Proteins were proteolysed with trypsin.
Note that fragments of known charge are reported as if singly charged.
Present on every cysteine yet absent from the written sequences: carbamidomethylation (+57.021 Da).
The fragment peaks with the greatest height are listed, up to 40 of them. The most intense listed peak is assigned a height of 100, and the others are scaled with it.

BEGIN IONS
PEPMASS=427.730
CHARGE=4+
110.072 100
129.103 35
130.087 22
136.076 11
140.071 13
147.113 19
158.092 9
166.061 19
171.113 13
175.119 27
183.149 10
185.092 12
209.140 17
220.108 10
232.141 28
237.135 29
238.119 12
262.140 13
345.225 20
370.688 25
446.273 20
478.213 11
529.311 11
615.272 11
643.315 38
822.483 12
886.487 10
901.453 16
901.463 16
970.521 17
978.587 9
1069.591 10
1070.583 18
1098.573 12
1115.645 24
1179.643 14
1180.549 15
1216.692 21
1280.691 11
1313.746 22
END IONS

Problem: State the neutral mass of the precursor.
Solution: 1706.891 Da, where the mass equals 4 times (m/z − 1.00728).

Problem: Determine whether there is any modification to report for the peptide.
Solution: Yes, record oxidation on M11.

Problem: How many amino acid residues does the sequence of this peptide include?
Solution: Peptide length = 15 residues.

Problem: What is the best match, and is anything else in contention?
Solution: QTTPTHRPPVM(ox)TLGR
Estimated probability: 0.99

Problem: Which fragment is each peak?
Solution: immonium H (110.072); y2 (232.141); y1 (175.119); y10-CH4SO (1115.645); y12-CH4SO (1313.746); y11-CH4SO (1216.692); y4 (446.273); y3 (345.225); b8-H2O (901.463); y10 (1179.643); y8-CH4SO (822.483); b10-NH3 (1098.573); y5-CH4SO (529.311); y11 (1280.691); y8 (886.487); y1-NH3 (158.092); y9-CH4SO (978.587)

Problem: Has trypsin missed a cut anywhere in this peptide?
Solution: None.

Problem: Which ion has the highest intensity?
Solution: The ion observed at m/z 110.072 is immonium H. It represents the immonium ion of histidine.

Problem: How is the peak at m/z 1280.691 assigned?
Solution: Peak at m/z 1280.691, assigned y11: the last 11 residues (THRPPVMTLGR), charge 1+.